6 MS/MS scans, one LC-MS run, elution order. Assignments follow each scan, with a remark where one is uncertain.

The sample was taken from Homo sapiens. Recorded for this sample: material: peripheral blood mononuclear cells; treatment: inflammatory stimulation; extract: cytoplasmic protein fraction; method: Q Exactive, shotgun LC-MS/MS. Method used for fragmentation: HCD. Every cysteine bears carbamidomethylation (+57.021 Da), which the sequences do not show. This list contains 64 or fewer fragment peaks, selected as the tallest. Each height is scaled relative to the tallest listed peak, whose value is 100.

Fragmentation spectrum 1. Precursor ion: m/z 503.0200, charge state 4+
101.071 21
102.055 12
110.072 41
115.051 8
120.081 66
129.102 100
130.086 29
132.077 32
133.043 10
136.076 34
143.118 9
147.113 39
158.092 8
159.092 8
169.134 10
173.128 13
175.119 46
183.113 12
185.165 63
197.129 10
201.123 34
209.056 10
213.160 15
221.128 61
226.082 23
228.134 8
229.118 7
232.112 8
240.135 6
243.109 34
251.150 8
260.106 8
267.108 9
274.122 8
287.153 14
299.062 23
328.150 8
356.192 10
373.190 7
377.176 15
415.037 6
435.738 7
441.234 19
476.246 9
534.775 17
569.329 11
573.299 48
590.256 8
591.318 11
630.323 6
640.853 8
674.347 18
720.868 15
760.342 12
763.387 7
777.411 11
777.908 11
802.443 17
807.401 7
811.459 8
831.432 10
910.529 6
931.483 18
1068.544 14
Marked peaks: immonium Q (101.071), immonium E (102.055), immonium H (110.072), immonium C(cam) (133.043), y1-NH3 (158.092), y1 (175.119), a2 (185.165), b2 (213.160), y5(2+) (287.153), LCV internal (373.190), y3 (377.176), y4 (476.246), y9(2+) (534.775), b5 (569.329), y5 (573.299), y10(2+) (591.318), y11(2+) (640.853), y6 (674.347), y12(2+) (720.868), y13(2+) (777.411), y13(2+) 13C (777.908), y7 (802.443), y8 (931.483), y9 (1068.544)
Best hit: VLN[Deamidated]QLCVLHEKTPVSDR
Conf.: 35%
Close rivals: VLNQLCVLHEKTPVSDR via the M+1 peak (35%); VLNQ[Deamidated]LCVLHEKTPVSDR (25%)

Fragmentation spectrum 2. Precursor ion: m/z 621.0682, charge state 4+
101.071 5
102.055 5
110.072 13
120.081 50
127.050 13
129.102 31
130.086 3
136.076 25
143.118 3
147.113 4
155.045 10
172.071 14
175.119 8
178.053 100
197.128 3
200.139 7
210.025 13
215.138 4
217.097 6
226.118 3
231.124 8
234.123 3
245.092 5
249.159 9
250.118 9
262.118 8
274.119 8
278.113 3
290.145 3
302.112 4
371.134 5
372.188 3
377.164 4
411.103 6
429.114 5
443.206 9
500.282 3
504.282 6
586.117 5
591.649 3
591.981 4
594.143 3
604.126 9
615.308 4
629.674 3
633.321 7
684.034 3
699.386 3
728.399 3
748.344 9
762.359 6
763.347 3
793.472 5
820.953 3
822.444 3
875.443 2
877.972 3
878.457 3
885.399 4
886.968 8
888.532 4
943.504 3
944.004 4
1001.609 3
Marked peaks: immonium E (102.055), immonium H (110.072), immonium F (120.081), immonium Y (136.076), b2-NH3 (155.045), b2 (172.071), y7(3+) (250.118), b3-NH3 (302.112), GAKD internal (372.188), y3 (377.164), y8(2+) (443.206), y15(3+) (591.649), y15(3+) 13C (591.981), y7 (748.344), y14(2+) (822.444), y15-H2O(2+) (877.972), y15-NH3(2+) (878.457), y8 (885.399), y15(2+) (886.968), y16(2+) (943.504), y16(2+) 13C (944.004)
Best hit: GNFNYIEFTRILKHGAKDKDD
Conf.: 90%
Calculated monoisotopic mass: 2480.2448 Da; Precursor mass error: -0.5 ppm; Order not shown by the fragments: G1-N2, F3-Y5, F8-K13, G15-D18, K19-D21

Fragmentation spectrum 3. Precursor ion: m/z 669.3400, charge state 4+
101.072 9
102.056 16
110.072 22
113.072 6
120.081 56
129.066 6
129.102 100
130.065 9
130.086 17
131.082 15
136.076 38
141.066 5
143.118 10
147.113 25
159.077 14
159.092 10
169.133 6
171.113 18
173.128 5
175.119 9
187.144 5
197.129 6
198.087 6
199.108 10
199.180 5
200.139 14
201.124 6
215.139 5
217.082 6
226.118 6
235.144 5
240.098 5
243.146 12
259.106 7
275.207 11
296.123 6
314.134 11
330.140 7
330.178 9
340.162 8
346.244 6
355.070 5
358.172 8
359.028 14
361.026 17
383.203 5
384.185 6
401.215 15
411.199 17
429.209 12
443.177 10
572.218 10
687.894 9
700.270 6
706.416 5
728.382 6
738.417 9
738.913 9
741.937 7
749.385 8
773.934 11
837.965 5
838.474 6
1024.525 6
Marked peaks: immonium Q (101.072), immonium E (102.056), y1-H2O (129.102), y1-NH3 (130.086), a2 (131.082), b2-H2O (141.066), y1 (147.113), b2 (159.077), b3-H2O (198.087), SGGG internal (259.106), y2 (275.207), PTD-H2O internal (296.123), PTD internal (314.134), b5 (330.140), y3 (346.244), QATG internal (358.172), a6 (401.215), b6-H2O (411.199), b6 (429.209), PTDE internal (443.177), PTDEE internal (572.218), y12(2+) (687.894), y13-CH4SO(2+) (706.416), y13(2+) (738.417), y13(2+) 13C (738.913), y14-CH4SO(2+) (741.937), y20(3+) (749.385), y14(2+) (773.934), y15(2+) (837.965), y18(2+) (1024.525)
Best hit: ASGGGVPTDEEQATGLEREIM[Oxidation]LAAKK
Conf.: 90%
Calculated monoisotopic mass: 2673.3280 Da; Precursor mass error: +1.1 ppm; Order not shown by the fragments: A1-S2, P7-T8, D9-E11, G15-A23

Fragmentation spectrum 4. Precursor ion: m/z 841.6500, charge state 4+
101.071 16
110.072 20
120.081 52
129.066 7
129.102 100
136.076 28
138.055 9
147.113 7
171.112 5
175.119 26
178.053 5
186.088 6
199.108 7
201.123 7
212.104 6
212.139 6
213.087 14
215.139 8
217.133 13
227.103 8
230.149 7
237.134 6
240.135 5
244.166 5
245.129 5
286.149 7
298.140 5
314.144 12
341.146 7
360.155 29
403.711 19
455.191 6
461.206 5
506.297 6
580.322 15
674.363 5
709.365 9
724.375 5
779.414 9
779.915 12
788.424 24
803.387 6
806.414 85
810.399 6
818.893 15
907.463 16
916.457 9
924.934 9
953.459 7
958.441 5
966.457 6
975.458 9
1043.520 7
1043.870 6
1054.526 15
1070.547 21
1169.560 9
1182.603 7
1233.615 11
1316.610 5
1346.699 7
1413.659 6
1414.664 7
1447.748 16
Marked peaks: a2 (101.071), immonium H (110.072), immonium F (120.081), b2 (129.066), immonium Y (136.076), TP-CO internal (171.112), y1 (175.119), b3 (186.088), TP internal (199.108), NP internal (212.104), PD internal (213.087), PF-CO internal (217.133), PE internal (227.103), VH internal (237.134), PF internal (245.129), a5 (286.149), b5 (314.144), PEN internal (341.146), PFD internal (360.155), y6(2+) (403.711), PENN internal (455.191), DTPF internal (461.206), y4 (580.322), y5 (709.365), y6 (806.414), b16(2+) (818.893), y7 (907.463), b18(2+) (924.934), b19(2+) (975.458), y8 (1054.526), y9 (1169.560), b12 (1182.603), y10 (1316.610)
Best hit: GAGGALFVHRDTPENNPDTPFDFTPENYKR via the M+1 peak
Conf.: 90%
Calculated monoisotopic mass: 3361.5752 Da; Order not shown by the fragments: G1-A2, G4-A5, L6-T12, P13-N16, P17-D18, N27-K29

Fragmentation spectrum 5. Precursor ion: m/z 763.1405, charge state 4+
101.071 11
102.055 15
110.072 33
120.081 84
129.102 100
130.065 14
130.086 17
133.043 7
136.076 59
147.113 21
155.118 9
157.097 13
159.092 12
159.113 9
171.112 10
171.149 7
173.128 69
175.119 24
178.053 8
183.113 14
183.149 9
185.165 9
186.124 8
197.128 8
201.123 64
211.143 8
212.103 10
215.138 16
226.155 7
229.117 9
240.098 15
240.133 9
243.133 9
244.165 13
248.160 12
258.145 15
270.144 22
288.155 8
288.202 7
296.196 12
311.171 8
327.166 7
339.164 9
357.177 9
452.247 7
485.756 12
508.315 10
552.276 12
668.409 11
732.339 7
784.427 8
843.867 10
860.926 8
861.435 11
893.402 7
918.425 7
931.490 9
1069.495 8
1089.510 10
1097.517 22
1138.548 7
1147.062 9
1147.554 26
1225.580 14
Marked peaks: immonium E (102.055), immonium H (110.072), immonium F (120.081), y1-H2O (129.102), y1-NH3 (130.086), y1 (147.113), a2 (173.128), b2-H2O (183.113), b2 (201.123), SIG-H2O internal (240.133), y2 (248.160), SIG internal (258.145), SIS-H2O internal (270.144), SIS internal (288.155), b3-H2O (296.196), y4 (508.315), y6 (784.427), y14(2+) (860.926), y14(2+) 13C (861.435), y7 (931.490), y19(2+) (1097.517), y20-NH3(2+) (1138.548), y20(2+) (1147.062)
Best hit: LSISSIGVVGTAEDNRSHSAHFFEFLTK
Conf.: 90%
Calculated monoisotopic mass: 3048.5305 Da; Precursor mass error: +0.8 ppm; Order not shown by the fragments: L1-S2, I3-V8, G10-D14, N15-H21, F23-E24, F25-L26

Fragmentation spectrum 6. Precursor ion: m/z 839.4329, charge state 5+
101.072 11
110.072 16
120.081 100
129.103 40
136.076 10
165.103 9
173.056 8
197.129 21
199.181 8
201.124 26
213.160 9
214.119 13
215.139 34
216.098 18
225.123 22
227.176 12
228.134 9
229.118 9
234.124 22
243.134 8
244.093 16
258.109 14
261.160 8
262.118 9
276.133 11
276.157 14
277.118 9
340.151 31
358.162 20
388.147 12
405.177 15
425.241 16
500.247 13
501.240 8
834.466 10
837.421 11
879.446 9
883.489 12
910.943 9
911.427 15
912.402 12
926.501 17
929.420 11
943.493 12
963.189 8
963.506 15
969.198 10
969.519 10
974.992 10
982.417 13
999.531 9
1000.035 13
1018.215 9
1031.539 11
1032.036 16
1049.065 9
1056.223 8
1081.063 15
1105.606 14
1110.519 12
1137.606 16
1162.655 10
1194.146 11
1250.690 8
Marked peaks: immonium Q (101.072), immonium H (110.072), immonium F (120.081), DG internal (173.056), LI-CO internal (199.181), LD-CO internal (201.124), LV internal (213.160), VN internal (214.119), a2 (215.139), NT internal (216.098), b2-H2O (225.123), LI internal (227.176), IN internal (228.134), LD internal (229.118), NF-CO internal (234.124), b2 (243.134), DGA internal (244.093), QE internal (258.109), FL internal (261.160), NF internal (262.118), FQ internal (276.133), y2 (276.157), EF internal (277.118), b3-H2O (340.151), b3 (358.162), NTDG internal (388.147), FQE internal (405.177), y4 (500.247), y15(2+) (837.421), y16(2+) (910.943), b9-NH3 (912.402), b9 (929.420), y17(2+) (974.992), y8 (982.417), y18-CH4SO(2+) (999.531), y18-CH4SO(2+) 13C (1000.035), y18(2+) (1031.539), y18(2+) 13C (1032.036), y19-CH4SO(2+) (1049.065), y19(2+) (1081.063), y20-CH4SO(2+) (1105.606), y9 (1110.519), y20(2+) (1137.606), y21(2+) (1194.146), y22(2+) (1250.690)
Best hit: ELDINTDGAVNFQEFLILVIKM[Oxidation]GVAAHKKSHEESHKE
Conf.: 90%
Calculated monoisotopic mass: 4192.1263 Da; Precursor mass error: +0.4 ppm; Order not shown by the fragments: E1-L2, I4-A9, V10-F15, G23-K28, S30-E33, S34-H35, K36-E37